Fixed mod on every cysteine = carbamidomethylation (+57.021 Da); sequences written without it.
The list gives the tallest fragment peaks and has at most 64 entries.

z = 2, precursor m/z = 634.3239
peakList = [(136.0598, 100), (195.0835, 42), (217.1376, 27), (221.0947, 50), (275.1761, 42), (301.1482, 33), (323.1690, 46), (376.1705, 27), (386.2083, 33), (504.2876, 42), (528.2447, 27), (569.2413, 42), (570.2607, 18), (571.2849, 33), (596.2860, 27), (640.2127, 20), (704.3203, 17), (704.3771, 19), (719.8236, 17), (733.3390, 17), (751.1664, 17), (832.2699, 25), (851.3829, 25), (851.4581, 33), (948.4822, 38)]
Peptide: YGVPFAETQAGK
Chance of being right: 0.90
PTMs: none; Formula: C58H86N14O18; Bonds covered: 4 of 11; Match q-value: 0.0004; Order not fixed by the main ion series: Y1-G2, P4-E7, T8-Q9, A10-K12
Ion assignments: 221.09 -> b2; 275.18 -> y3; 301.15 -> internal-TQA; 386.21 -> y4-NH3; 504.29 -> y5; 948.48 -> y9

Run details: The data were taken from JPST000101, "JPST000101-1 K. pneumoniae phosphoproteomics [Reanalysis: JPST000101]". The sample comes from Klebsiella pneumoniae. Conditions of this sample: extract: phosphopeptide enrichment. The proteins had been digested by trypsin. Data were collected on TripleTOF 5600.